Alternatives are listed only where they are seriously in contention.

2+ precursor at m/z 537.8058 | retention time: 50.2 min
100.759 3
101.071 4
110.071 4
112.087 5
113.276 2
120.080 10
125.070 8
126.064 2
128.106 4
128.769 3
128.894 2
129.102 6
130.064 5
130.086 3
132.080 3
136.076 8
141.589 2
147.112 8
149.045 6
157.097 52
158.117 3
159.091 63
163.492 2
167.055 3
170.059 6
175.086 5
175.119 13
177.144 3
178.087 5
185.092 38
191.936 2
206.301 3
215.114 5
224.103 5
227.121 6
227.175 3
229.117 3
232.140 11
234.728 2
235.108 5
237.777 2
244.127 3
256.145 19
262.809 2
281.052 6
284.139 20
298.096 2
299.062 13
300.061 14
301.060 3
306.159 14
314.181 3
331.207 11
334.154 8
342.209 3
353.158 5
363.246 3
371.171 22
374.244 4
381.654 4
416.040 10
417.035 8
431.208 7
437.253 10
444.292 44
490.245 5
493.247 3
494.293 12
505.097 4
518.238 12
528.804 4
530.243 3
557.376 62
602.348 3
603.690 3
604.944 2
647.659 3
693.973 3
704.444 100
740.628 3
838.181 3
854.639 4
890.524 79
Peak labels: y1 +R 175.119; y2 +G 232.140; y3 +V 331.207; y4 +L 444.292; y5 +I 557.376; y6 +F 704.444; y7 +W 890.524; y8^2+ +P 494.293; b2 +SP 185.092; b3 +W 371.171; b4 +F 518.238; y2-NH3 215.114; y3-NH3 314.181; y7-NH3^2+ 437.253; b3-H2O 353.158; a2 157.097; a4 490.245; prec-H2O^2+ 528.804; internal-IL 227.175; internal-PW-CO 256.145; internal-PW 284.139; internal-WF-CO 306.159; internal-WF 334.154; internal-FIL 374.244; internal-PWF 431.208; Imm-R-NH3 112.087; Imm-F 120.080; Imm-W 159.091
Suggested sequence: SPWFILVGR, probability 99%
PTMs: none
Calculated mass: 1073.6022 Da
Share of listed intensity explained: 73%
Bonds covered: 8 of 8
Protein match: Kinesin-like protein KIF1B (KIF1B, O60333)
Protein's organism: Homo sapiens
Observed mass: 1073.597 Da
Order not shown by the fragments: none

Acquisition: Derived from Homo sapiens. Proteins were digested with trypsin. Tandem mass spectra were obtained by HCD.